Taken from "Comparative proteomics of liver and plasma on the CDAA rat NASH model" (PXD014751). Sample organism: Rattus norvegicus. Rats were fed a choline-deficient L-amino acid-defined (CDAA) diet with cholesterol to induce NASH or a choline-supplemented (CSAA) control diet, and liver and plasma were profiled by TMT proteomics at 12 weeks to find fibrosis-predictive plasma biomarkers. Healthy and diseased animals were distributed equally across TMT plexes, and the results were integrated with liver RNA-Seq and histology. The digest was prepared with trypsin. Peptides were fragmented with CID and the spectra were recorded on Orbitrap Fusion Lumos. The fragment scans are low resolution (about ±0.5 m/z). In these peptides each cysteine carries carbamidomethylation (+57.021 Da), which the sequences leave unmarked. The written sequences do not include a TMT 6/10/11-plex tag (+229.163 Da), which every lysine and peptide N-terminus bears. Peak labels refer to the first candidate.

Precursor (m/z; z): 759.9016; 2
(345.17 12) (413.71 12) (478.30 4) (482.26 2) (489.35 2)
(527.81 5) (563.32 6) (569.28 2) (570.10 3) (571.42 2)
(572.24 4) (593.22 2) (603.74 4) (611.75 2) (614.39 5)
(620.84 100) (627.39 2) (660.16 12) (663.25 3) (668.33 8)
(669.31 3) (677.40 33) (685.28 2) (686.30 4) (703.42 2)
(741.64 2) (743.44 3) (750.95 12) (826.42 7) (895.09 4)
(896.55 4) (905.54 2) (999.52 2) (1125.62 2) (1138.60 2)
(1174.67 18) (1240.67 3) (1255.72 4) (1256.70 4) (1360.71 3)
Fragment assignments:
b9^2	620.84
b10^2	677.40
y10	1174.67
parent-H2O^2	750.95
b1	345.17
b5^2	413.71
b5	826.42
b8^2	563.32
b7^2	527.81
b3	614.39
b6^2	478.30
b9	1240.67
y8	905.54
b8	1125.62
Top candidate: DLRPDEVADLF
Match confidence: 0.99
Chemical formula: C65[13C]4H108N15[15N]O22
Error: -2.8 ppm
Bonds covered: 8 of 10
From protein: Bis(5'-adenosyl)-triphosphatase (Fhit, Q9JIX3)
Organism: Rattus norvegicus
Measured neutral mass: 1517.789 Da
Order taken from the database: L2-R3, P4-D5